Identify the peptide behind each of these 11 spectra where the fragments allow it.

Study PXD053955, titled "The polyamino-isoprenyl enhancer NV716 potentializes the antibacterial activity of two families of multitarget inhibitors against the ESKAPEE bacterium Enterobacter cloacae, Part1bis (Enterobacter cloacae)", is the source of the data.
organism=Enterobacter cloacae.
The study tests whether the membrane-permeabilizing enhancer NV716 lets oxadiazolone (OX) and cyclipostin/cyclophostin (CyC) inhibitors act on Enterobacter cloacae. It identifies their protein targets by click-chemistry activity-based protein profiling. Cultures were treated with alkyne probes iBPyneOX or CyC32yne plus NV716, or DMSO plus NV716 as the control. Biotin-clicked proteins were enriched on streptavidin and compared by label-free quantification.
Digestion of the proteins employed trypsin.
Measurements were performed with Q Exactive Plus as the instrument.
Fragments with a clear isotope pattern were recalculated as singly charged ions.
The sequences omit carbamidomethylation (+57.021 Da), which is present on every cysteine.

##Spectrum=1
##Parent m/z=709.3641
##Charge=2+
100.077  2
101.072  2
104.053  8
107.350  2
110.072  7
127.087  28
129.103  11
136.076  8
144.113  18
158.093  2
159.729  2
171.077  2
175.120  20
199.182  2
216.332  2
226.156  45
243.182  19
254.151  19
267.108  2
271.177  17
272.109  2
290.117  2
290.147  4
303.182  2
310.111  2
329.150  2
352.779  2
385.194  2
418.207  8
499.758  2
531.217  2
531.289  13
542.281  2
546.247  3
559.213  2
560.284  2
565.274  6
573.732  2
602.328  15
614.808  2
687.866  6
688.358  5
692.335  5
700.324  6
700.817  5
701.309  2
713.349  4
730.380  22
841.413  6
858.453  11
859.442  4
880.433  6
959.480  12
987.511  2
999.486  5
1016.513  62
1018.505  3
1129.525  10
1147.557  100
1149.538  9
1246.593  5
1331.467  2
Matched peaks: none made
Top hit: no reliable match

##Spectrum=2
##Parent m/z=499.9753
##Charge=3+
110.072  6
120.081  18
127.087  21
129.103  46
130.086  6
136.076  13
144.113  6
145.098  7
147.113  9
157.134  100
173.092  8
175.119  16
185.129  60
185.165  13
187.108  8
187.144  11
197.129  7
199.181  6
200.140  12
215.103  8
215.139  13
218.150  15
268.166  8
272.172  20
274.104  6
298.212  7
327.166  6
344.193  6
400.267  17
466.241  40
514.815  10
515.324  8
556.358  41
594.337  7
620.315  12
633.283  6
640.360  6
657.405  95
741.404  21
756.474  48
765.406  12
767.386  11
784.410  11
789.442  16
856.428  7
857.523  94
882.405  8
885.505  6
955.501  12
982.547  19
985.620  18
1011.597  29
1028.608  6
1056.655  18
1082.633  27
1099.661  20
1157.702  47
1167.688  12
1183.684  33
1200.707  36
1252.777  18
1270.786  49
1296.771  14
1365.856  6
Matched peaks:
* 129.10 = y1-H2O
* 130.09 = y1-NH3
* 147.11 = y1
* 157.13 = a2
* 185.13 = b2
* 298.21 = b3
* 657.41 = y11++
* 1082.63 = y9-NH3
* 1099.66 = y9
* 1183.68 = y10-NH3
* 1200.71 = y10
* 1296.77 = y11-NH3
Top hit: ALLTRIAREEVVK
Reliability: 65%

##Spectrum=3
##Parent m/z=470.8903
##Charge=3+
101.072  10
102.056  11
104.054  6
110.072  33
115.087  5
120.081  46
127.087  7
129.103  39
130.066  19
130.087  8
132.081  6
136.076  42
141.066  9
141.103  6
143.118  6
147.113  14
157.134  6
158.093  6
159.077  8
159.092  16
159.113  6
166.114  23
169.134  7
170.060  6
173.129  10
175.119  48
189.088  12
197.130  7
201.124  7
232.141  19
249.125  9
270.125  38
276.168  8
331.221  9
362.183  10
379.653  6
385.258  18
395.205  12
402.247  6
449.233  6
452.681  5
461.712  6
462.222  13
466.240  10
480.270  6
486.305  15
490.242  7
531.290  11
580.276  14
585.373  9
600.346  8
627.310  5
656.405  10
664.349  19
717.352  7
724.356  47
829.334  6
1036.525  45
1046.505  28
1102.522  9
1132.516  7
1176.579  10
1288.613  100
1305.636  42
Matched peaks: none made
Top hit: unassigned

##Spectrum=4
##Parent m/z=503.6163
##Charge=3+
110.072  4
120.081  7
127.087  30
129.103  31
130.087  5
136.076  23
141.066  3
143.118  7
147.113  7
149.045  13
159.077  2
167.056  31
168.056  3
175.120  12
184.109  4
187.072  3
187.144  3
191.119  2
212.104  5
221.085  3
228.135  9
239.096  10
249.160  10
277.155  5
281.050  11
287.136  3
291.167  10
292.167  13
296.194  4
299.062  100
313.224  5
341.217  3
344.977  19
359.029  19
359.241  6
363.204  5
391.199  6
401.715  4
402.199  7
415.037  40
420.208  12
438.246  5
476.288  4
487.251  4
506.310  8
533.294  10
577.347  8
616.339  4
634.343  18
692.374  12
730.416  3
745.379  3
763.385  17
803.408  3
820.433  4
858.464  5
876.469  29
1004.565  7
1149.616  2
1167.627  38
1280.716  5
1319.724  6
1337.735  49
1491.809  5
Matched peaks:
* 129.10 = y1-H2O
* 130.09 = y1-NH3
* 136.08 = Imm-Y
* 143.12 = a2
* 147.11 = y1
* 476.29 = y5
Top hit: GIYKLETVEGSKGK
Reliability: 40%

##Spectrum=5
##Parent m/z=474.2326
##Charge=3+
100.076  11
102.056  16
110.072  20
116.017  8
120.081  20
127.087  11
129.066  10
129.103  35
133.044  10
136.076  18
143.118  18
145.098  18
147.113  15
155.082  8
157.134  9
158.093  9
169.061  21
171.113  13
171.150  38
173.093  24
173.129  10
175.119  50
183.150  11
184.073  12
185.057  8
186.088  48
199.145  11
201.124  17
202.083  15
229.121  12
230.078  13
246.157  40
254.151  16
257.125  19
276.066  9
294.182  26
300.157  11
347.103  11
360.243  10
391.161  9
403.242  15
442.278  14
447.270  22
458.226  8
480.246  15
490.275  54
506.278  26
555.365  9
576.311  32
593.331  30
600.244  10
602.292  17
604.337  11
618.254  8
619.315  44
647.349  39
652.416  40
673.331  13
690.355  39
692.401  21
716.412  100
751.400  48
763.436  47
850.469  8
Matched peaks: none made
Top hit: none found

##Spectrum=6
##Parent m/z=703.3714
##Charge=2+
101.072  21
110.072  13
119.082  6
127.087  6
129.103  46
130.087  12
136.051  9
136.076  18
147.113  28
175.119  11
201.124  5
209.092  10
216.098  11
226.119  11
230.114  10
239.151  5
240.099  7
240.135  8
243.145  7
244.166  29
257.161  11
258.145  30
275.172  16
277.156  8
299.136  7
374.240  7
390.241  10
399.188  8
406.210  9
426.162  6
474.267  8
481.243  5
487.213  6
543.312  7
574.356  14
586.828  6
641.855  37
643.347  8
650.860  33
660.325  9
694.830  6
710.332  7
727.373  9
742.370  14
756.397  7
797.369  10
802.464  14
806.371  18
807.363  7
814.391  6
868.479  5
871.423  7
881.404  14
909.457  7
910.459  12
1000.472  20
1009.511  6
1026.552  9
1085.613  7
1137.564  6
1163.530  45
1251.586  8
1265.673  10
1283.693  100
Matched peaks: none made
Top hit: none found

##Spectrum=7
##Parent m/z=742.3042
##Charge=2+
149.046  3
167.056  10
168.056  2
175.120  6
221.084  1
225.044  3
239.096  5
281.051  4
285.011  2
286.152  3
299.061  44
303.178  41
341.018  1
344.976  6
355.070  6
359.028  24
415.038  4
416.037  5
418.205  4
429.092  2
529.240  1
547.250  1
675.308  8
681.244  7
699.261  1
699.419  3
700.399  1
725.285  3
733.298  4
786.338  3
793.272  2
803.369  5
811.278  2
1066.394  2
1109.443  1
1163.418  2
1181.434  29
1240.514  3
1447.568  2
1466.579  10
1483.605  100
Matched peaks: none made
Top hit: unassigned

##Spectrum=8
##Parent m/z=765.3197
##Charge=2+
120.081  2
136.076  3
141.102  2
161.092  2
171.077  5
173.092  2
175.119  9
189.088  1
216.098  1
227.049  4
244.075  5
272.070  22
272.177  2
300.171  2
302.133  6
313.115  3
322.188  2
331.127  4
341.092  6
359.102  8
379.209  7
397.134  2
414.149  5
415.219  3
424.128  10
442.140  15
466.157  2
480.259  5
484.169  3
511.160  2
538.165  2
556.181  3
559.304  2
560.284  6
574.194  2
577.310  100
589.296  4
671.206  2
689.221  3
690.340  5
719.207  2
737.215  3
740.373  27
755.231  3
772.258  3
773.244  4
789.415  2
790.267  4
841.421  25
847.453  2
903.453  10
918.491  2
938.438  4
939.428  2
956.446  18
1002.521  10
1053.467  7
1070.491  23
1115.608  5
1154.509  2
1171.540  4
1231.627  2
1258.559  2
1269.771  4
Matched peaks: none made
Top hit: none found

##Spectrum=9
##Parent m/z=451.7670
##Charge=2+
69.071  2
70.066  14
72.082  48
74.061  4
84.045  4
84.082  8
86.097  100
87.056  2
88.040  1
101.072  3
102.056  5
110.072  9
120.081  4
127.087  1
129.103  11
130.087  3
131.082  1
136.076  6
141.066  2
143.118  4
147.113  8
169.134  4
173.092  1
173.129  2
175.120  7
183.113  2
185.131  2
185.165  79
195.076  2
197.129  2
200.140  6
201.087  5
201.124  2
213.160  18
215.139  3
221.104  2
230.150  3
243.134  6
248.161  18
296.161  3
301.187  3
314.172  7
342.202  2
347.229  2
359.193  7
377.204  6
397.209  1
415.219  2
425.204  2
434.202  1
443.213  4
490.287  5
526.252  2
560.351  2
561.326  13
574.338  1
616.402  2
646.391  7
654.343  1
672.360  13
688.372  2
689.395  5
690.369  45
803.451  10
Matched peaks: none made
Top hit: none found

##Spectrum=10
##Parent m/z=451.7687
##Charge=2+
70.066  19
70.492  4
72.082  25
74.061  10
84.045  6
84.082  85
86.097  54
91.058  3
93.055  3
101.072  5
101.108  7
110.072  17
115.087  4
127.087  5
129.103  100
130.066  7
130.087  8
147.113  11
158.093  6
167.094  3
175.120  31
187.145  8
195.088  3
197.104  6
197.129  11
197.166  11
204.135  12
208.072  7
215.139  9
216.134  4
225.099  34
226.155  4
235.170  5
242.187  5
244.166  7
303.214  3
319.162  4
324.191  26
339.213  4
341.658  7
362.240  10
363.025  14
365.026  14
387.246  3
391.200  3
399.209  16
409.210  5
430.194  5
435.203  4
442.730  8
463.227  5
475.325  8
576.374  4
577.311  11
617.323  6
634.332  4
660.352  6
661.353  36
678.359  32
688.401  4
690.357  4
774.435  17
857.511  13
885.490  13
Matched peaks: none made
Top hit: no reliable match

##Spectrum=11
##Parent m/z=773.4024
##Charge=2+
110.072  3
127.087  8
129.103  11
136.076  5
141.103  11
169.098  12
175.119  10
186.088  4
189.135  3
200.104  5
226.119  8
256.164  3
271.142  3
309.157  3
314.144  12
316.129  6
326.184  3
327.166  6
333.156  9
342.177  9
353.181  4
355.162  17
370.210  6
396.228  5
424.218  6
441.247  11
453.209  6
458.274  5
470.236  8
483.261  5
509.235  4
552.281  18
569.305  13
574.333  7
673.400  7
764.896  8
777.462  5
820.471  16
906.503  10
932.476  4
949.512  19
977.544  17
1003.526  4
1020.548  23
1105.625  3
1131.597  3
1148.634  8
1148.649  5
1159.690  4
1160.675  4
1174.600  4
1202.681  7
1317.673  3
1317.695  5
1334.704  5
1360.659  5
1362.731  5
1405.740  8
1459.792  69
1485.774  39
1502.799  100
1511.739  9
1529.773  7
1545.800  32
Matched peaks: none made
Top hit: none found